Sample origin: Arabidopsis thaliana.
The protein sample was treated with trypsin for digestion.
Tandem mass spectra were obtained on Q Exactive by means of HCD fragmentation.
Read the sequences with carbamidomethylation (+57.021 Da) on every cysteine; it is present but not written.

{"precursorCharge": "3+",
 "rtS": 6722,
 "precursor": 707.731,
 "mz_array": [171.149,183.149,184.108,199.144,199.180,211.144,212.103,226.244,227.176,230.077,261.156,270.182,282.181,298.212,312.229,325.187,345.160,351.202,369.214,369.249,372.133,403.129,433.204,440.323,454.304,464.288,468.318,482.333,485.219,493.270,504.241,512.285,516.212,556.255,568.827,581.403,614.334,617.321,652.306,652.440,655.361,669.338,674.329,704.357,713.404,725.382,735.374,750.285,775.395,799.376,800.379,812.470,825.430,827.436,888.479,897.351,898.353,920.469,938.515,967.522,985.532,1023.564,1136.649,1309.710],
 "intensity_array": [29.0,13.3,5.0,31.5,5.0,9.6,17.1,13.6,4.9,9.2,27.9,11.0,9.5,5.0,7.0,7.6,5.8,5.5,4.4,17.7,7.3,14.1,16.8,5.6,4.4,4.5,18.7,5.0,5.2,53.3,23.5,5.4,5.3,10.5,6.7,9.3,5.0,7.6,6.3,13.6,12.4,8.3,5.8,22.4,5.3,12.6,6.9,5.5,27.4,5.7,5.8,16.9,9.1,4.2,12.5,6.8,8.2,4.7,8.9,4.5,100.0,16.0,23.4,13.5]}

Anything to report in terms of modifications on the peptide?
Yes: deamidation on N19.

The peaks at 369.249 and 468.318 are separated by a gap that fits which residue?
Gap of 99.069 observed, consistent with residue mass 99.068 for valine (V).

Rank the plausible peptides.
VVLGVLACPNLPLASIAGN(+0.98)NK
Certainty: fairly high

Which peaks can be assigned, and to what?
171.149 a2, 183.149 internal LP-CO, 184.108 internal PN-CO, 199.144 b2, 211.144 internal LP, 212.103 internal PN, 230.077 internal N(+0.98)N, 261.156 y2, 270.182 internal VLG, 282.181 internal PLA, 312.229 b3, 325.187 internal PNL, 345.160 internal LAC, 369.214 internal PLAS, 369.249 b4, 372.133 internal CPN, 433.204 y4, 440.323 a5, 468.318 b5, 485.219 internal CPNL, 493.270 y10++, 504.241 y5, 581.403 b6, 617.321 y6, 652.440 b7, 655.361 y13++, 704.357 y7, 735.374 y14++, 775.395 y8, 812.470 b8, 827.436 y16++, 888.479 y9, 967.522 y10-H2O, 985.532 y10, 1023.564 b10, 1136.649 b11, 1309.710 y13

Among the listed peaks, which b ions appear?
b2, b3, b4, b5, b6, b7, b8, b10 and b11.

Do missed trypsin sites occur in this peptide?
Missed sites: 0.

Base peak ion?
m/z 985.532 is y10: the last 10 residues (PLASIAGNNK), charge 1+.

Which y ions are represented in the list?
y2, y4, y5, y6, y7, y8, y9, y10, y13, y14 and y16.